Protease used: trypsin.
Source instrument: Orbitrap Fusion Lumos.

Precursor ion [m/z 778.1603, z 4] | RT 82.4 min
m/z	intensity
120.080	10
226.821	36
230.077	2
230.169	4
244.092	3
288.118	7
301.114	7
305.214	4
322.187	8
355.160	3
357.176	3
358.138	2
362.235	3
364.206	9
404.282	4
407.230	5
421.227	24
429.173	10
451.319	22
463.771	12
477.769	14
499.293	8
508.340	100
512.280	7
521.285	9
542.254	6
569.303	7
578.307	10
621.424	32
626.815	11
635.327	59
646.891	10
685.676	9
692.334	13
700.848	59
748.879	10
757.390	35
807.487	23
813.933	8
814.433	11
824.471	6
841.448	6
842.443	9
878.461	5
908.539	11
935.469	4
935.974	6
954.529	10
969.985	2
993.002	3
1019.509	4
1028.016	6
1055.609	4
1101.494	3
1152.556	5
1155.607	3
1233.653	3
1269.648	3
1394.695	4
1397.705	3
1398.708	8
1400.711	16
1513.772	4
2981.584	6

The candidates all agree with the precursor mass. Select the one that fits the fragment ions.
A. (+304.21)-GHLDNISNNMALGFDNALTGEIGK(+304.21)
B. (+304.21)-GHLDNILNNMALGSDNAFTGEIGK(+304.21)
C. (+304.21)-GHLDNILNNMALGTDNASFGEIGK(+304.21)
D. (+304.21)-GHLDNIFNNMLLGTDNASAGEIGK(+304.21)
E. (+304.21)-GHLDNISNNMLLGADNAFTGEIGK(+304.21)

E - (+304.21)-GHLDNISNNMLLGADNAFTGEIGK(+304.21). Matches among the b and y ions: 19 for A, 16 for B, 12 for C, 11 for D and 25 for E.

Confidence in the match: 99%
Annotated peaks: 508.340 (y2); 635.327 (b9^2); 700.848 (b10^2); 757.390 (b11^2); 621.424 (y3); 421.227 (b5^2); 807.487 (y5); 451.319 (y1); 477.769 (b6^2); 692.334 (b10-17^2); 626.815 (b9-17^2); 908.539 (y6); 814.433 (b12^2+i); 954.529 (b6); 748.879 (b11-17^2); 578.307 (b8^2); 120.080 (Imm-F); 364.206 (b4^2); 521.285 (b7^2); 842.443 (b13^2); 813.933 (b12^2); 499.293 (b2); 569.303 (b8-18^2); 288.118 (internal-TGE); 301.114 (internal-ADN); 512.280 (b7-18^2); 841.448 (b5); 1028.016 (b17^2); 935.974 (b15^2+i); 1019.509 (b17-17^2); 1513.772 (b11); 305.214 (cleaved tag); 935.469 (b15^2); 1055.609 (y7); 357.176 (internal-LGAD); 1269.648 (b9); 1155.607 (b8); 244.092 (internal-GAD); 362.235 (b1); 230.077 (internal-DN)